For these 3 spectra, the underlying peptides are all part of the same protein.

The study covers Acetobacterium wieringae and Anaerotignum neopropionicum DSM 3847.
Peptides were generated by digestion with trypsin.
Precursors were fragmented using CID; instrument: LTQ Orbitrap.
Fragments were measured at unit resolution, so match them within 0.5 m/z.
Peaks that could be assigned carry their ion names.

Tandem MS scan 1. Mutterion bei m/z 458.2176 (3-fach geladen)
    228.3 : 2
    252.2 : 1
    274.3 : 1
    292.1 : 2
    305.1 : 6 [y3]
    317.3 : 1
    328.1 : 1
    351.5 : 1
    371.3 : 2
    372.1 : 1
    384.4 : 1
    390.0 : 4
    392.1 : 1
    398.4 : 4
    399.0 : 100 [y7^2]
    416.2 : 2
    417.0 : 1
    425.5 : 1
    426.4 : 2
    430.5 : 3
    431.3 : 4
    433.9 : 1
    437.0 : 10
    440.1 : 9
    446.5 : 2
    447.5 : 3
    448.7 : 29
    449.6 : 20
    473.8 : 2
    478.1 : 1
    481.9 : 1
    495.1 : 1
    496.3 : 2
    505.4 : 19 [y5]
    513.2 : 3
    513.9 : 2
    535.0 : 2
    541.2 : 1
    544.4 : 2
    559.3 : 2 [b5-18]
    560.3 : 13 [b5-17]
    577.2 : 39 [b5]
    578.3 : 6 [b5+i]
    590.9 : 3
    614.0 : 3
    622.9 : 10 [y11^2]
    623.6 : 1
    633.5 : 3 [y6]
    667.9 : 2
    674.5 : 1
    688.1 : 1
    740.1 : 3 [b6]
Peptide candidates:
1. KAM(ox)DDYKAETGK	99%

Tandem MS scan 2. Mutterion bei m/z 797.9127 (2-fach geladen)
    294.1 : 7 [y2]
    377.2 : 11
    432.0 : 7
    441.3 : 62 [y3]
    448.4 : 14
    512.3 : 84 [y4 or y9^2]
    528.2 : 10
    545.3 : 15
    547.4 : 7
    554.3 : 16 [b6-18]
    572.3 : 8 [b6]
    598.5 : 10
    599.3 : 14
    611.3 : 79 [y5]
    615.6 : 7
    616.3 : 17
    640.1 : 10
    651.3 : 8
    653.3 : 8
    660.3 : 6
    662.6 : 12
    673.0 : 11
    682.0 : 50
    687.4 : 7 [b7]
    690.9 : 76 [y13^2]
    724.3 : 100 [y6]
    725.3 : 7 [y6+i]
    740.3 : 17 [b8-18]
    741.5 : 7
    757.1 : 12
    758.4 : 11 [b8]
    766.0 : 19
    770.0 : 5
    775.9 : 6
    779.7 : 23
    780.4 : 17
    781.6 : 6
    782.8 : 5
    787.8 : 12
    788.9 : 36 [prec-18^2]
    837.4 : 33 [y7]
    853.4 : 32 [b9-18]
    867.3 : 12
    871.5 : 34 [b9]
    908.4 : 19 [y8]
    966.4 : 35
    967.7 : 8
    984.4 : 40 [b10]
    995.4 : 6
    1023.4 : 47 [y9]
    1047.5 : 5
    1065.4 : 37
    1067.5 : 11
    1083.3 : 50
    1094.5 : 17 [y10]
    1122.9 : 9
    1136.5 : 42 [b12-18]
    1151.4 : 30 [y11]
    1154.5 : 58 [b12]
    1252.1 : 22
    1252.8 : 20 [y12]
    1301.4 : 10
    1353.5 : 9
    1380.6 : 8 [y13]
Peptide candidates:
1. TIQTGADAIIVAM(ox)M(ox)K	99%

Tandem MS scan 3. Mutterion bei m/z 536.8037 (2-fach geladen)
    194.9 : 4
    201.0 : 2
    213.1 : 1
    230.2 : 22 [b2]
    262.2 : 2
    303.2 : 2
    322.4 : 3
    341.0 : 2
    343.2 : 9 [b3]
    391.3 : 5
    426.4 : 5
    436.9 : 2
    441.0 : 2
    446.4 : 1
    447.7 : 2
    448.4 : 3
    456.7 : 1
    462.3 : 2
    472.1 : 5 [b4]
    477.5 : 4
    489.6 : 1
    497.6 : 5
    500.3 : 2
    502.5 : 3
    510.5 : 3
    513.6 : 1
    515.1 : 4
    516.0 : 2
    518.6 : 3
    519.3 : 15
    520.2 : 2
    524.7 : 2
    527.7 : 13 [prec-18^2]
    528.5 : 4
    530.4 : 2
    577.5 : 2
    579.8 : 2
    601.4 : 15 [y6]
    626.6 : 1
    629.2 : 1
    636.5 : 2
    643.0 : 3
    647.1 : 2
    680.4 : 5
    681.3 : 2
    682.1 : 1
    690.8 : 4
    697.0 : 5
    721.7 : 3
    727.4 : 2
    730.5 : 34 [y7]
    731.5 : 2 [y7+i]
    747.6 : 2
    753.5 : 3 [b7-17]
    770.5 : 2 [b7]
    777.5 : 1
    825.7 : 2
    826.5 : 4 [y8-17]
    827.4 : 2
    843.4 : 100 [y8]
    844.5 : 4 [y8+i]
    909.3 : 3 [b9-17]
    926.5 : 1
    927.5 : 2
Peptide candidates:
1. TQLEANLGVK	99%

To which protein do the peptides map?
R-phenyllactate dehydratase beta subunit (fldC, A0A136WEH2, Anaerotignum neopropionicum).

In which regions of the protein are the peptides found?
KAMDDYKAETGK (20-31), TQLEANLGVK (146-155), TIQTGADAIIVAMMK (311-325).

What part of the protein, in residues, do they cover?
10% of the protein: 37 of 374 residues.